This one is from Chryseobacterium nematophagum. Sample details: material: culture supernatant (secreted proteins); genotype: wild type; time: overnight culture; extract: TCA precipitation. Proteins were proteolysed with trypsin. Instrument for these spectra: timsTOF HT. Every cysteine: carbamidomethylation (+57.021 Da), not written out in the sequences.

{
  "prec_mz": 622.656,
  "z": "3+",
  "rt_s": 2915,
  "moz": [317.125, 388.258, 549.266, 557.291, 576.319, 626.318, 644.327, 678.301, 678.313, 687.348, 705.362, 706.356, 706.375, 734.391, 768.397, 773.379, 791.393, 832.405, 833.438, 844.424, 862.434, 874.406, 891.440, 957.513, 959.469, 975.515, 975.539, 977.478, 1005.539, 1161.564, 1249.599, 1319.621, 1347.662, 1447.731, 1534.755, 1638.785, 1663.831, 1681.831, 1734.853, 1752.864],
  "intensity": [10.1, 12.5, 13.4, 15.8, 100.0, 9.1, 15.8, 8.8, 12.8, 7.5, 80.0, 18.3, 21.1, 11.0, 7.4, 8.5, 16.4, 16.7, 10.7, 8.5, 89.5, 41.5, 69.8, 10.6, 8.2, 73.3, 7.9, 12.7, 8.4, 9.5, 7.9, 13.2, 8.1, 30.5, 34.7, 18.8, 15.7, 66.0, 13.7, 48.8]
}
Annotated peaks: y3 (388.258) | y5 (576.319) | y6-H2O (687.348) | y6 (705.362) | y14-H2O(2+) (832.405) | b8-H2O (844.424) | b8 (862.434) | y7-NH3 (874.406) | y7 (891.440) | b9-H2O (957.513) | b9 (975.515) | y11 (1319.621) | b12 (1347.662) | y12 (1447.731) | y13 (1534.755) | y14-H2O (1663.831) | y14 (1681.831) | y15-H2O (1734.853) | y15 (1752.864)
Matches:
  LAFSKADELWEGMQIK [99%]
PTMs: none | Chemical formula: C85H132N20O25S | Share of listed intensity explained: 75% | Bond coverage: 11 of 15 | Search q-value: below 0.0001 | Measured neutral mass: 1864.946 Da